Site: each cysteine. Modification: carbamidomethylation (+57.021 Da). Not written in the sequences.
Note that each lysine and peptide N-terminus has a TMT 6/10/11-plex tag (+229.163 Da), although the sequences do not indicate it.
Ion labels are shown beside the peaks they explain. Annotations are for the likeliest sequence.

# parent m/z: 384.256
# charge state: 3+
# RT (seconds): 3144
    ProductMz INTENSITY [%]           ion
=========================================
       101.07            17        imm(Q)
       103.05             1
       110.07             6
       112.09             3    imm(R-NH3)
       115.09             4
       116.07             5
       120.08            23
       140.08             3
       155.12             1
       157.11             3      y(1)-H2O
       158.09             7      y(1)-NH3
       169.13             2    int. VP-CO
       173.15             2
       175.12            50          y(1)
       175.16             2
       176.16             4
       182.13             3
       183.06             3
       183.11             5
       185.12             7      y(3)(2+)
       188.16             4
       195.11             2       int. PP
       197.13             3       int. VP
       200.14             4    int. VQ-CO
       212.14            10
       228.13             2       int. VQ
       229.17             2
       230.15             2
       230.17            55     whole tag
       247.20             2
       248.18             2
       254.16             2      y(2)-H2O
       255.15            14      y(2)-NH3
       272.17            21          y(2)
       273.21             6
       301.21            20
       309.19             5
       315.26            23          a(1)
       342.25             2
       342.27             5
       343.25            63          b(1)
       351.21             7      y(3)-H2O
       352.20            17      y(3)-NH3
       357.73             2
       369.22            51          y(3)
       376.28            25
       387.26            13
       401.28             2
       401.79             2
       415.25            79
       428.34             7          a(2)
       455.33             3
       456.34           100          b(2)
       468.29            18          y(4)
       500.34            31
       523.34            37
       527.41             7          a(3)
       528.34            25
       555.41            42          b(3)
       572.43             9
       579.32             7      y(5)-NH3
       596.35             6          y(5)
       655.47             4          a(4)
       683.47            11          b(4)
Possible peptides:
#1 ILVQVPPR 99%
Modifications: only the fixed ones
Elemental formula: C51[13C]4H96N13[15N]O12
Theoretical neutral mass: 1149.7437 Da
Intensity explained: 61%
Backbone bonds with an ion: 7 of 7
From protein: Obscurin (Obscn, A2AAJ9)
Protein positions: 7051-7058
Protein's organism: Mus musculus
Neutral mass: 1149.746 Da
Order not shown by the fragments: none

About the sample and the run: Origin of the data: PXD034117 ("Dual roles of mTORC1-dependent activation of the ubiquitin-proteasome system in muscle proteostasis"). The sample material stems from Mus musculus. Experimental condition: material: skeletal muscle. The protease here was trypsin. Recorded on Q Exactive HF.